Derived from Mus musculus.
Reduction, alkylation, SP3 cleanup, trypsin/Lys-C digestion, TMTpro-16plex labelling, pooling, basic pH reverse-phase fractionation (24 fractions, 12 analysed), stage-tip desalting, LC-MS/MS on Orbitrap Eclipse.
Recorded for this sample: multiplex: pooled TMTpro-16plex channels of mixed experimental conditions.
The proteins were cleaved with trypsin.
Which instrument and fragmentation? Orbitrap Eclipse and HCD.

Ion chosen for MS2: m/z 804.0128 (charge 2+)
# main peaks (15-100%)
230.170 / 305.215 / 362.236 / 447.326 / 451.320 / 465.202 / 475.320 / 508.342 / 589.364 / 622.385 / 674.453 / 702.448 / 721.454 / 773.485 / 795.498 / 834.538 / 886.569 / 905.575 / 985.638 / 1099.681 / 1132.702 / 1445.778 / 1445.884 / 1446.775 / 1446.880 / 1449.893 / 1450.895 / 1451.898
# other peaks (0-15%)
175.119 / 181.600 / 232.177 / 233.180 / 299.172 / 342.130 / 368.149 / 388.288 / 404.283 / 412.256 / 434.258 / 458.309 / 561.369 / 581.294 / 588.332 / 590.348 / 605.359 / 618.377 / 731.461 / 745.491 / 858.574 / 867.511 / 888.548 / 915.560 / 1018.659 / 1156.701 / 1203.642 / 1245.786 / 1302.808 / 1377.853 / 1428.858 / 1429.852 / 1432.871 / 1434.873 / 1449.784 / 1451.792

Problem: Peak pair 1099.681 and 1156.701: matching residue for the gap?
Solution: gap=57.020; residue=glycine (G); residue mass=57.021

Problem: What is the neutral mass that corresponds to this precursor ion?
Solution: The m/z less the proton mass (1.00728), all multiplied by 2, is 1606.011 Da.

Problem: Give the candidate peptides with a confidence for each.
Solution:
* (+304.21)-GINIALVNGK(+304.21) (prob. 0.99)

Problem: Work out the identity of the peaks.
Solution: 299.172 int. NIA, 305.215 cleaved tag, 362.236 b1, 412.256 int. INIA, 447.326 a2, 451.320 y1, 475.320 b2, 508.342 y2, 561.369 a3, 589.364 b3, 605.359 y3-NH3, 622.385 y3, 674.453 a4, 702.448 b4, 721.454 y4, 745.491 a5, 773.485 b5, 795.498 parent-NH3++, 834.538 y5, 858.574 a6, 886.569 b6, 888.548 y6-NH3, 905.575 y6, 985.638 b7, 1018.659 y7, 1099.681 b8, 1132.702 y8, 1156.701 b9, 1245.786 y9

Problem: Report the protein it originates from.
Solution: Protein FAM3C (Fam3c, Q91VU0), residues 103 to 112.